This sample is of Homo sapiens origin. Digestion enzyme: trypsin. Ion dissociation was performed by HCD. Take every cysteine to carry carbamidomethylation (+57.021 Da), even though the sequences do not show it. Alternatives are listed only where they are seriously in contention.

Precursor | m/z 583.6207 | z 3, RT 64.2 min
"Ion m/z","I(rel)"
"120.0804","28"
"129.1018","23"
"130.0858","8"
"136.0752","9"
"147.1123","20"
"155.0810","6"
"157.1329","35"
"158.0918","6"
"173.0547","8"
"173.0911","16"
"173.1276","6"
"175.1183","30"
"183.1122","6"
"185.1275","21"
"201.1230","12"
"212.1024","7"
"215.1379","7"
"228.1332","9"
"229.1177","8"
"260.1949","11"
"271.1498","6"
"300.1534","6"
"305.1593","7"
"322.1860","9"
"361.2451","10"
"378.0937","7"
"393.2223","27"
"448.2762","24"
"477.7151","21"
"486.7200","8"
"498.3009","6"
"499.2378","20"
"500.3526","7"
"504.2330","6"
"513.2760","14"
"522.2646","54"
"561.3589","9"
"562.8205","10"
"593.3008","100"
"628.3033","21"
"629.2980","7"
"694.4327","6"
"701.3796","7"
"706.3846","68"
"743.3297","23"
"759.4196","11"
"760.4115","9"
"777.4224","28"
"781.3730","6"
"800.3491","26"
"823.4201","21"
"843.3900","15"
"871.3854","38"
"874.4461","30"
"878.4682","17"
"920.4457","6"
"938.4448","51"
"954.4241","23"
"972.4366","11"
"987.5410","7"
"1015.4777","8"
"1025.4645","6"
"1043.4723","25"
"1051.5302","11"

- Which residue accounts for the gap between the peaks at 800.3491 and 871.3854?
  The gap is 71.0363, which matches alanine (A), residue mass 71.0371.

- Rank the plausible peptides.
  NRLEN(deam)DGATALAEAFR (prob. 0.98)

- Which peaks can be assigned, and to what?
  * 175.1183 = y1 +R
* 322.1860 = y2 +F
* 393.2223 = y3 +A
* 522.2646 = y4 +E
* 593.3008 = y5 +A
* 706.3846 = y6 +L
* 777.4224 = y7 +A
* 878.4682 = y8 +T
* 271.1498 = b2 +NR
* 513.2760 = b4 +LE
* 628.3033 = b5 +N(deam)
* 743.3297 = b6 +D
* 800.3491 = b7 +G
* 871.3854 = b8 +A
* 972.4366 = b9 +T
* 486.7200 = b9++
* 1043.4723 = b10 +A
* 158.0918 = y1-NH3
* 305.1593 = y2-NH3
* 954.4241 = b9-H2O
* 477.7151 = b9-H2O++
* 1025.4645 = b10-H2O
* 843.3900 = a8
* 1015.4777 = a10
* 155.0810 = int(AT-H2O)
* 157.1329 = int(AL-CO)
* 173.0547 = int(DG)
* 173.0911 = int(AT)
* 185.1275 = int(AL)
* 120.0804 = F immonium

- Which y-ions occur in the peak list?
  y1, y2, y3, y4, y5, y6, y7 and y8.

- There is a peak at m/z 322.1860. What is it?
  The identity of the m/z 322.1860 peak is y2: the last 2 residues (FR), charge 1+.